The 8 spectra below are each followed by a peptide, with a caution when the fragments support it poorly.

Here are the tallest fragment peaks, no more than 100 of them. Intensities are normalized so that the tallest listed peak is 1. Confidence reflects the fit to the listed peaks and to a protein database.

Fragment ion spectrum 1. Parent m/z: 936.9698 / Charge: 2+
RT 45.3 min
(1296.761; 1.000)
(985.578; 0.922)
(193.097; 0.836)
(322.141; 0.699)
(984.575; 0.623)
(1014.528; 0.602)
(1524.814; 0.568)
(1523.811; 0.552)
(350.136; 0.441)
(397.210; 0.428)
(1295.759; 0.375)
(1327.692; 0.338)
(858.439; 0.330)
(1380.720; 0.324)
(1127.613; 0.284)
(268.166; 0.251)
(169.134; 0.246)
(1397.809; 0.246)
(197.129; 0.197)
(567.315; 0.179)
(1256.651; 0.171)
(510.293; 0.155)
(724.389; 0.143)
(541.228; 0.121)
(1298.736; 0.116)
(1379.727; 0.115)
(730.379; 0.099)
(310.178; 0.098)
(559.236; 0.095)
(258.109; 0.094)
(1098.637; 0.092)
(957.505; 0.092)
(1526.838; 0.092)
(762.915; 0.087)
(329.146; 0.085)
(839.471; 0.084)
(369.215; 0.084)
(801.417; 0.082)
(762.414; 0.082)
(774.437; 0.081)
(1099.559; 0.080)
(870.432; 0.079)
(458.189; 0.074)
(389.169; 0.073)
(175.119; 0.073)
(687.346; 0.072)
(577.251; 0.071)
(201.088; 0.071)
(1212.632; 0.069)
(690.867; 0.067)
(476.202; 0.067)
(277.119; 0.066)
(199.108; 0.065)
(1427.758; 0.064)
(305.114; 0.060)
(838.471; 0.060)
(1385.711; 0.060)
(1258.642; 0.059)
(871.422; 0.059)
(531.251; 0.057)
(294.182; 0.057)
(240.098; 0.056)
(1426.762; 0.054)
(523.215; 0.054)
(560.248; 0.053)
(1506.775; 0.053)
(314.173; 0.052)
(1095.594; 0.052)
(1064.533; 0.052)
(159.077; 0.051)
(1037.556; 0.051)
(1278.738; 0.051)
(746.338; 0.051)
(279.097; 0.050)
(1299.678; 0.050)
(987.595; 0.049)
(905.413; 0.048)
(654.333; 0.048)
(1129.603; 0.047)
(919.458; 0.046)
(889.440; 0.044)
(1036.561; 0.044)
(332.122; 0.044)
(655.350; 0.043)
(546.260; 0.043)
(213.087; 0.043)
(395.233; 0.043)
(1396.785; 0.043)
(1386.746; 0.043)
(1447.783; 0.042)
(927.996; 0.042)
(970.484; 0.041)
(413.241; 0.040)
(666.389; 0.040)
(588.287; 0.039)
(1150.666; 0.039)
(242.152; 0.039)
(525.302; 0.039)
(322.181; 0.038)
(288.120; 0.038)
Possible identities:
1. (cam)-YEPVAEIGVGAYGTVYK (55%)
2. YE(cam)PVAEIGVGAYGTVYK (15%)
Too few site-determining ions to place the modification firmly.
Peak labels (first sequence):
310.178 y2
510.293 y4
567.315 y5
730.379 y6
801.417 y7
858.439 y8
957.505 y9
1014.528 y10
1127.613 y11
1256.651 y12
1327.692 y13
1426.762 y14
1523.811 y15
762.414 y15++
350.136 b2
546.260 b4
746.338 b6
655.350 y13-H2O++
332.122 b2-H2O
193.097 a1
322.141 a2
268.166 int PVA
314.173 int AEI
397.210 int EPVA
413.241 int VAEI
762.915 y15++ isotope
1427.758 y14 isotope
1524.814 y15 isotope

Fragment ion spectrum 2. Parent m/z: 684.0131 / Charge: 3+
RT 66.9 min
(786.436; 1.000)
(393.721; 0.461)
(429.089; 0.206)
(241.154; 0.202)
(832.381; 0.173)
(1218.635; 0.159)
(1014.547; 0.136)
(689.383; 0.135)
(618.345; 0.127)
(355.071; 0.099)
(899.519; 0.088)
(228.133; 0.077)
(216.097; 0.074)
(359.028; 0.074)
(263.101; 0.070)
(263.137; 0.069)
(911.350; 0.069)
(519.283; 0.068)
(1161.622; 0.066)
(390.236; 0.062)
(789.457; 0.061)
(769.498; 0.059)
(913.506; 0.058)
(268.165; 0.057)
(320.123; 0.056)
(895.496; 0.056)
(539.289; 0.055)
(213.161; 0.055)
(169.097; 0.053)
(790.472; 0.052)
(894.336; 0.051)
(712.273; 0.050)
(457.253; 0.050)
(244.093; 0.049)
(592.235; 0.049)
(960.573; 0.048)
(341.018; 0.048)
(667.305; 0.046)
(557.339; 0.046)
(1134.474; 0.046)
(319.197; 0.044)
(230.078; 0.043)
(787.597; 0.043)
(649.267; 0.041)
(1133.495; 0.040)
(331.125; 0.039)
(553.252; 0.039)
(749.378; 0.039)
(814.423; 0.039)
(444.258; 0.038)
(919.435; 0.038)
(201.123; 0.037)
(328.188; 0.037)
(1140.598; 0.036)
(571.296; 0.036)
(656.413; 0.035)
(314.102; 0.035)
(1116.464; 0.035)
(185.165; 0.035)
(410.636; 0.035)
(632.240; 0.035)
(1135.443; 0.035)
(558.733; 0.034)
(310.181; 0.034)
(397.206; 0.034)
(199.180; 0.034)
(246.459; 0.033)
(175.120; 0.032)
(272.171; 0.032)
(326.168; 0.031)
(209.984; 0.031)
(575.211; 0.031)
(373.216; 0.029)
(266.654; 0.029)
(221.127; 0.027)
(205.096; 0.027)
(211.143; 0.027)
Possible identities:
1. (fo)-LVSQDNFGFDLPAVEAATK (80%)
2. LVS(fo)QDNFGFDLPAVEAATK (10%)
Too few site-determining ions to place the modification firmly.
Peak labels (first sequence):
319.197 y3
390.236 y4
519.283 y5
618.345 y6
689.383 y7
786.436 y8
393.721 y8++
899.519 y9
1014.547 y10
1161.622 y11
1218.635 y12
241.154 b2
328.188 b3
832.381 b7
667.305 b6-H2O
1133.495 b10-H2O
1134.474 b10-NH3
213.161 a2
169.097 int PA
205.096 int FG
211.143 int LP
216.097 int SQ
230.078 int DN
244.093 int QD
263.101 int FD
268.165 int PAV
320.123 int GFD
331.125 int SQD
397.206 int DLPA

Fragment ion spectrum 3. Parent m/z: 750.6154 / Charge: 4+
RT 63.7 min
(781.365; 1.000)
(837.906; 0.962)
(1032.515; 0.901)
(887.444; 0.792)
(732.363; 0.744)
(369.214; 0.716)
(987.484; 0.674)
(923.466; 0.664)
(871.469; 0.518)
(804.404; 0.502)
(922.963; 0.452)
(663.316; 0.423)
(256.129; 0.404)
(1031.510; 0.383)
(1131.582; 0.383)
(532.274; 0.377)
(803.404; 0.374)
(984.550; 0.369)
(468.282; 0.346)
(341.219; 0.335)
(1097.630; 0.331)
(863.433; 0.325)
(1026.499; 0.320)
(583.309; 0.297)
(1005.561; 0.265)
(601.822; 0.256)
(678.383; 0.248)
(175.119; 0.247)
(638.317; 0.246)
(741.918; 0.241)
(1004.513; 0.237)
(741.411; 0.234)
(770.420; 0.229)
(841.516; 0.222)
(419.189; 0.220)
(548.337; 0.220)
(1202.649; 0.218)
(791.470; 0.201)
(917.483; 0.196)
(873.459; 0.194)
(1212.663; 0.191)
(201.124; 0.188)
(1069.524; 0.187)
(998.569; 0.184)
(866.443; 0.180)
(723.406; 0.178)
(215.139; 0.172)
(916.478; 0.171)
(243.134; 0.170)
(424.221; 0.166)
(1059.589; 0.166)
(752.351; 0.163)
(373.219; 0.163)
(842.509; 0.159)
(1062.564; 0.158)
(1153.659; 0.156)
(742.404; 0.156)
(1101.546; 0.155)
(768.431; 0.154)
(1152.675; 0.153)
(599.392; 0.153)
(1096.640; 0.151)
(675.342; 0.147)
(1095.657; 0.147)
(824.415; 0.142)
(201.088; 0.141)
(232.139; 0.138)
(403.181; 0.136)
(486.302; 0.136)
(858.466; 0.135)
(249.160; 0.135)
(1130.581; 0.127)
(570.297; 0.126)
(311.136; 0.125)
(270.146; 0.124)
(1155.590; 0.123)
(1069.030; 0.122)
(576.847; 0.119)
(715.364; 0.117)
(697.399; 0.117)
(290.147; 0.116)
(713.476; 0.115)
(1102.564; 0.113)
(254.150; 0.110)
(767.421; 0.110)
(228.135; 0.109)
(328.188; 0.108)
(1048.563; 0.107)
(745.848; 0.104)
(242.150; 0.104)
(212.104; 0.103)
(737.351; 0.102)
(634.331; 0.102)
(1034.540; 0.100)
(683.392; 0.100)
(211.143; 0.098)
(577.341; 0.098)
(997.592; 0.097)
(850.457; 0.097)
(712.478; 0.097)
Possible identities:
1. SNHAE(me)AAQC(cam)LVHSAALVAEYLSMLEDR (30%)
Peak labels:
175.119 y1
290.147 y2
419.189 y3
532.274 y4
663.316 y5
863.433 y7
1026.499 y8
745.848 b14++
781.365 b15++
837.906 b16++
887.444 b17++
922.963 b18++
987.484 b19++
403.181 b8-H2O++
923.466 b18++ isotope

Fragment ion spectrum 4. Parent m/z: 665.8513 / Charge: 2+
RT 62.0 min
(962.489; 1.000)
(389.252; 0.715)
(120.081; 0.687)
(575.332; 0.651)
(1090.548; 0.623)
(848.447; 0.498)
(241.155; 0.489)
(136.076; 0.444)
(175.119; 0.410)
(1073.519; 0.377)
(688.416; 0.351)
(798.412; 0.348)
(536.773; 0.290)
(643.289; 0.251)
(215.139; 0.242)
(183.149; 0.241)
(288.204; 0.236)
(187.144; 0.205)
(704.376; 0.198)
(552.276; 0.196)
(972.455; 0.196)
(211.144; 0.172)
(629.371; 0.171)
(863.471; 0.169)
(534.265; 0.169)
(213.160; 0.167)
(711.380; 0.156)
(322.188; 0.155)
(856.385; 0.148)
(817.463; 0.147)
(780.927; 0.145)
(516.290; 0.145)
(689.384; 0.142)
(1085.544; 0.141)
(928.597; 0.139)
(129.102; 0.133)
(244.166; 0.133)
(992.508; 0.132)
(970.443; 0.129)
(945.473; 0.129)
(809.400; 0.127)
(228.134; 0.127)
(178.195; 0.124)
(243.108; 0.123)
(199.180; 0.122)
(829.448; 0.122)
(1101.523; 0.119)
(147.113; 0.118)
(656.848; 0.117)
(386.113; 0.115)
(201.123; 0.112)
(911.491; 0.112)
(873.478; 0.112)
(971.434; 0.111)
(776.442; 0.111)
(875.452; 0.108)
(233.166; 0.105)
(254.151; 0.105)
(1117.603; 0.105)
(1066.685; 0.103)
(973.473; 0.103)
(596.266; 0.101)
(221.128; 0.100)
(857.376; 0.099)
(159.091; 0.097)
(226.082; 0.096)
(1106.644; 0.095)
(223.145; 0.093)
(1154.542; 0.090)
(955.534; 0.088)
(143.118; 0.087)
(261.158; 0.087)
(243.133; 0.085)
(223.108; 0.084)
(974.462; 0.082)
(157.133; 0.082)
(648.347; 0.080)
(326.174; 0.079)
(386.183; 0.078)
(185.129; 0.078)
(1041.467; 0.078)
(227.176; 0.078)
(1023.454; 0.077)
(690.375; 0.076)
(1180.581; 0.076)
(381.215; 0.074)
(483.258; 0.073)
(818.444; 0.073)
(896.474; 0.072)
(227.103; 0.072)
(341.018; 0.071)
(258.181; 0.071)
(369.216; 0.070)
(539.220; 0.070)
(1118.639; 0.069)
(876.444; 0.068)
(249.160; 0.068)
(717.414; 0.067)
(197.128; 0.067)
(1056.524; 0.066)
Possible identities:
1. (fo)-LVQNC(cam)LWTLR (85%)
Peak labels:
175.119 y1
288.204 y2
389.252 y3
575.332 y4
688.416 y5
848.447 y6
962.489 y7
1090.548 y8
241.155 b2
369.216 b3
483.258 b4
643.289 b5
1073.519 y8-NH3
536.773 y8-H2O++
223.145 b2-H2O
213.160 a2
656.848 p-H2O++
159.091 imm. W

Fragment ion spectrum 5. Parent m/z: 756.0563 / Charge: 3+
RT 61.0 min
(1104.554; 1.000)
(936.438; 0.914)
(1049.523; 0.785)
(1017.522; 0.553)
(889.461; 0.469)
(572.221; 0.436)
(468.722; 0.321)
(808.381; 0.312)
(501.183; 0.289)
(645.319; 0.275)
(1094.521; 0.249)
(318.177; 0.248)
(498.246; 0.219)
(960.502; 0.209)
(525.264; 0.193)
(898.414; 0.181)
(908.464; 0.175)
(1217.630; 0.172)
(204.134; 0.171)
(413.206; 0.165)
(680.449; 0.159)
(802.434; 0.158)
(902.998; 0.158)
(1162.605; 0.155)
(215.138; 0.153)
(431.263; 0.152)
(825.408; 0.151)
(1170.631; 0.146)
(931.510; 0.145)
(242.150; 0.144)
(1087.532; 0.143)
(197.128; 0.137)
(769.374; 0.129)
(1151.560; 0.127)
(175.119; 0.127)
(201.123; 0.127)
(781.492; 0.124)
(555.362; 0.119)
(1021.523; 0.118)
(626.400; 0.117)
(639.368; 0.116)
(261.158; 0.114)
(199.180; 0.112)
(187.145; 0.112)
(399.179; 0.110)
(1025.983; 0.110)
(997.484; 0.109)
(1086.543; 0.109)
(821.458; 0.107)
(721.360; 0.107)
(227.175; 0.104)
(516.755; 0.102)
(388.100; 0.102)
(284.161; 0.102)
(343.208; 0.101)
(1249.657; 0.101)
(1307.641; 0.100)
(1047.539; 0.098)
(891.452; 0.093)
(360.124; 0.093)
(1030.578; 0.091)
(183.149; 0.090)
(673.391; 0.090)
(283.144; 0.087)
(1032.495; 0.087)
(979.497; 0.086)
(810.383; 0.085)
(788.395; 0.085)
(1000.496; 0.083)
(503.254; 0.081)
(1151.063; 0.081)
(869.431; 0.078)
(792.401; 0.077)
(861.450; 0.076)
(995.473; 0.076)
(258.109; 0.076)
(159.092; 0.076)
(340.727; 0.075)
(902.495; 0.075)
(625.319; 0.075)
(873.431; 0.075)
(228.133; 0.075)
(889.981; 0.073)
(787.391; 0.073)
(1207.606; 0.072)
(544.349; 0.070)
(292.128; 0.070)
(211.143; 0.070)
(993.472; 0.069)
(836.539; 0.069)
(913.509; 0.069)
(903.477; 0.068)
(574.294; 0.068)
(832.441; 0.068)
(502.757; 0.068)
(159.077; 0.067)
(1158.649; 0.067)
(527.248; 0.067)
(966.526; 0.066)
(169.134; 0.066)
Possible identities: unassigned

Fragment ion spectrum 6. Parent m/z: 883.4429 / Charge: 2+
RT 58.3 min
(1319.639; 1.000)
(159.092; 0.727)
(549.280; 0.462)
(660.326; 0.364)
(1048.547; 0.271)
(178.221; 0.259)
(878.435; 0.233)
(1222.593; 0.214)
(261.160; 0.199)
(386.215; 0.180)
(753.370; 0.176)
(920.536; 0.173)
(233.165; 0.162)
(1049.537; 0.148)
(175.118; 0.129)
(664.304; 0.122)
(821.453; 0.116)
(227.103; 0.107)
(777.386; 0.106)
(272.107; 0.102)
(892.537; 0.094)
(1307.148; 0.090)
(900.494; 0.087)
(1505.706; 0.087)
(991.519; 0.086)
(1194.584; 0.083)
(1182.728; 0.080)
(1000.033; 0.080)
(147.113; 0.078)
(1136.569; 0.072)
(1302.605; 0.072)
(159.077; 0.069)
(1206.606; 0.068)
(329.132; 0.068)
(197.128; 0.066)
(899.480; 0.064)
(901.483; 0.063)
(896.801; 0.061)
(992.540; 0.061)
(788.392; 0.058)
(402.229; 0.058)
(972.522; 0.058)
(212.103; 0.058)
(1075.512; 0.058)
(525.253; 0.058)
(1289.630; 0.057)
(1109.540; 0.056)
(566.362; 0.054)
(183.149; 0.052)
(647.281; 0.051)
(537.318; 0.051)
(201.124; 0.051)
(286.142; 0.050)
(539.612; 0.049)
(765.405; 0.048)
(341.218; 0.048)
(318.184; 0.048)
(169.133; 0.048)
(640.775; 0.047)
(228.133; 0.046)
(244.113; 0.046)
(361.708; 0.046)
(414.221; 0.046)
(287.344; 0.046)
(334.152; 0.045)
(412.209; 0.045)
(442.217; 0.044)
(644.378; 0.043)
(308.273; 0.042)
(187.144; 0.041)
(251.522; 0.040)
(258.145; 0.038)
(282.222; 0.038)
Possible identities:
1. IFWPC(pam)GLTIDYPNR (90%)
Peak labels:
175.118 y1
386.215 y3
549.280 y4
664.304 y5
777.386 y6
878.435 y7
991.519 y8
1048.547 y9
1222.593 y10
1319.639 y11
660.326 y11++
1505.706 y12
753.370 y12++
261.160 b2
647.281 y5-NH3
1302.605 y11-NH3
233.165 a2
212.103 int PN
244.113 int PC(pam)-CO
272.107 int PC(pam)
334.152 int FW
159.092 imm. W

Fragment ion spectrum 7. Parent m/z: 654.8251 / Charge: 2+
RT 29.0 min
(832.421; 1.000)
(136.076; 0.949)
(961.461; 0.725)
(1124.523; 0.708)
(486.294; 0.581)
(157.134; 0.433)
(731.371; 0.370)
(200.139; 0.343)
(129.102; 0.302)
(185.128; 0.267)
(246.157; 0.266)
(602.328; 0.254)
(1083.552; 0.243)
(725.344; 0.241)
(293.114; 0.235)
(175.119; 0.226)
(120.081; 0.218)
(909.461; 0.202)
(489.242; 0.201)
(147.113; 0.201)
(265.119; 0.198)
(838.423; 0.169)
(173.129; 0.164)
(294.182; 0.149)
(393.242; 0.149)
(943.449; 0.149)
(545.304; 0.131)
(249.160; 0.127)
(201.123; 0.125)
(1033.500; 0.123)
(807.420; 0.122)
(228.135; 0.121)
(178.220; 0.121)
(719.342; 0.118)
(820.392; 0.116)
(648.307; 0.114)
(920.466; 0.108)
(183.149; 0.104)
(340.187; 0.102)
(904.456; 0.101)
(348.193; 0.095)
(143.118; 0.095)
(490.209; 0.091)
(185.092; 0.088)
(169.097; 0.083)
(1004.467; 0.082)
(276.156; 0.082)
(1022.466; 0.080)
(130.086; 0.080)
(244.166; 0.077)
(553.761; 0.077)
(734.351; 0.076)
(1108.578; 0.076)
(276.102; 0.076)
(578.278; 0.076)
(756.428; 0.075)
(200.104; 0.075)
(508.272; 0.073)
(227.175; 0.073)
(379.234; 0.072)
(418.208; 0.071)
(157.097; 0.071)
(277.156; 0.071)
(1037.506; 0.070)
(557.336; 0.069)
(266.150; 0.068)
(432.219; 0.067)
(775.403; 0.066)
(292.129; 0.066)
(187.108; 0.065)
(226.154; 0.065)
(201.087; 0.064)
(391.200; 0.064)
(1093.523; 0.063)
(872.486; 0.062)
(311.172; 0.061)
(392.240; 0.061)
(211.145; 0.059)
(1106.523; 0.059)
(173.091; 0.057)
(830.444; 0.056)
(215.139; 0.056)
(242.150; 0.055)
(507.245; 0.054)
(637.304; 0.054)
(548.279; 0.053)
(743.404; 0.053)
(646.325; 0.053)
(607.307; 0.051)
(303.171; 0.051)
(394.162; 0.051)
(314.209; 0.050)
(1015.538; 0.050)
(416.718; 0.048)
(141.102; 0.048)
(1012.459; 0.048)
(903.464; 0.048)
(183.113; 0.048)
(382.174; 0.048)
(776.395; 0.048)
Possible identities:
1. ALYETELAD(cam)AR (75%)
Peak labels:
175.119 y1
246.157 y2
418.208 y3
489.242 y4
602.328 y5
731.371 y6
832.421 y7
416.718 y7++
961.461 y8
1124.523 y9
185.128 b2
348.193 b3
578.278 b5
943.449 y8-H2O
1106.523 y9-H2O
553.761 y9-H2O++
157.134 a2
249.160 int LY-CO
265.119 int YE-CO
277.156 int LY
293.114 int YE
394.162 int YET
507.245 int LYET
136.076 imm. Y

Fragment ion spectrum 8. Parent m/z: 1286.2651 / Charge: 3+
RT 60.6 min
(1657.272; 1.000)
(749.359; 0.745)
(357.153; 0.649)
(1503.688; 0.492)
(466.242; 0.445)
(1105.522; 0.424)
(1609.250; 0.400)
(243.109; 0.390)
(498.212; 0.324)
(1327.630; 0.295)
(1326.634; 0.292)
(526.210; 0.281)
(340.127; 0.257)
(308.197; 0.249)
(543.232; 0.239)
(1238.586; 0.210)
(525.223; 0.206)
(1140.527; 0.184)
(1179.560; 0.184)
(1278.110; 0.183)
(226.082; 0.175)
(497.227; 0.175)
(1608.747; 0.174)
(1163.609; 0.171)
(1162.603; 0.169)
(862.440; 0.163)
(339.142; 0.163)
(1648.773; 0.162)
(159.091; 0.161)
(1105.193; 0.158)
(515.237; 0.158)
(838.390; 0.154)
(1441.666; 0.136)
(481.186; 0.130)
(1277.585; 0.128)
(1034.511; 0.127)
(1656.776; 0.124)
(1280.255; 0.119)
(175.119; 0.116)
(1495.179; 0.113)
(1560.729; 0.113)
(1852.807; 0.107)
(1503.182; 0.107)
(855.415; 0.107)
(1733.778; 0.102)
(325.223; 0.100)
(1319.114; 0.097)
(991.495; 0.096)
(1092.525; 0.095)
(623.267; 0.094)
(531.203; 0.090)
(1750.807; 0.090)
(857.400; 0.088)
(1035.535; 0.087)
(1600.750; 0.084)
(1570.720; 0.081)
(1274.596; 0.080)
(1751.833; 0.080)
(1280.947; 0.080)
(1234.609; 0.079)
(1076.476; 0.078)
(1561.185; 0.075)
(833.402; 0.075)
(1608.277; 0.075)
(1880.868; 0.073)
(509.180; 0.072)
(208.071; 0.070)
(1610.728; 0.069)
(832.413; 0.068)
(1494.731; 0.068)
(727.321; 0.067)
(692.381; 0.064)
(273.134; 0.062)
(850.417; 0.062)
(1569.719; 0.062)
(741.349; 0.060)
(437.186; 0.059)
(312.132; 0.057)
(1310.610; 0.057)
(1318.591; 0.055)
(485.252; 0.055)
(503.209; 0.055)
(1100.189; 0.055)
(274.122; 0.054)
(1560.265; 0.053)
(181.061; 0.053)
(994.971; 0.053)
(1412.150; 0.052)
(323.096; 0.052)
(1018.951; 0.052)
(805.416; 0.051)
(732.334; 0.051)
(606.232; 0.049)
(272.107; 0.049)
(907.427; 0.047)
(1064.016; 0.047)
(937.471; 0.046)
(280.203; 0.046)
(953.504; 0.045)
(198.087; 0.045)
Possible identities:
1. QNNWPPLPSW(ox)C(cam)PVKPC(cam)FYQDFSTEIPADYQR (15%)
2. QNNWPPLPSWC(cam)PVKP(ox)C(cam)FYQDFSTEIPADYQR (10%)
3. QNNWPPLPSWC(cam)P(ox)VKPC(cam)FYQDFSTEIPADYQR (10%)
Too few site-determining ions to place the modification firmly.
Peak labels (first sequence):
175.119 y1
466.242 y3
749.359 y6
862.440 y7
991.495 y8
1092.525 y9
1179.560 y10
1326.634 y11
1441.666 y12
1569.719 y13
1412.150 y22++
1560.729 y25++
1609.250 y26++
1750.807 y28++
243.109 b2
357.153 b3
543.232 b4
850.417 b7
1034.511 b9
732.334 y6-NH3
1495.179 y24-H2O++
1600.750 y26-NH3++
1648.773 y27-H2O++
226.082 b2-NH3
339.142 b3-H2O
340.127 b3-NH3
525.223 b4-H2O
526.210 b4-NH3
623.267 b5-NH3
832.413 b7-H2O
833.402 b7-NH3
515.237 a4
1280.255 p-H2O+++
308.197 int PPL
325.223 int PVK
485.252 int C(cam)PVK
159.091 imm. W
1327.630 y11 isotope
1570.720 y13 isotope

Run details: The sample material stems from Homo sapiens. Recorded for this sample: strain: HEK-293T; material: cells; genotype: Flag-CDK4 overexpression; treatment: anti-Flag immunoprecipitation; time: 48 h after transfection; extract: Flag M2-agarose pull-down, SDS-PAGE. For digestion, trypsin was used. Peptides were fragmented with HCD and the spectra were recorded on Orbitrap Fusion Lumos.